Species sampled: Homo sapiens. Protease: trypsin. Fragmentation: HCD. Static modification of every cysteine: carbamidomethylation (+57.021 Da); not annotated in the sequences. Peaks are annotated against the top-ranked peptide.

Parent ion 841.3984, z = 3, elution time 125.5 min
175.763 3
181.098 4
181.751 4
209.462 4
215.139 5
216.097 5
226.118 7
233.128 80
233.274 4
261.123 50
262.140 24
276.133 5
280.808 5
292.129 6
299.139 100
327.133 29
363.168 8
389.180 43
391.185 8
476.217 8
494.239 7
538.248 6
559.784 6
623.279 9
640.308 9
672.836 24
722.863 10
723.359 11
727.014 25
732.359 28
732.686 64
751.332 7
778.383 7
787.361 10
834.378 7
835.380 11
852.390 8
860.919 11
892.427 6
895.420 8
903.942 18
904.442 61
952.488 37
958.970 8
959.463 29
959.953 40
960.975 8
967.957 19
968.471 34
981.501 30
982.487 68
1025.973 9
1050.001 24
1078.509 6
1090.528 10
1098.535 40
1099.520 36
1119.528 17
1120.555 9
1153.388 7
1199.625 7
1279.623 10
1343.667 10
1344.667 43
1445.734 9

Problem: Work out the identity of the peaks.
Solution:
int QS 216.10
int PQ 226.12
int YP-CO 233.13
int YP 261.12
y2 262.14
int FQ 276.13
int YQ 292.13
a2 299.14
b2 327.13
int QSF 363.17
int PYQ 389.18
y3 391.19
int PYQS 476.22
y4 538.25
y11^2 672.84
y12^2 723.36
y18^3 732.69
y13-H2O^2 778.38
p-H2O^3 835.38
y14-NH3^2 852.39
y14^2 860.92
y15-H2O^2 895.42
y15^2 904.44
y16-H2O^2 959.46
y16-NH3^2 959.95
y16^2 968.47
y8 982.49
y17^2 1050.00
y18^2 1098.54
y9 1119.53
y11 1344.67
y12 1445.73

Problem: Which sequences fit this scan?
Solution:
- YYPYQSFQTPQHPSFLFQ(+0.98)DK 90%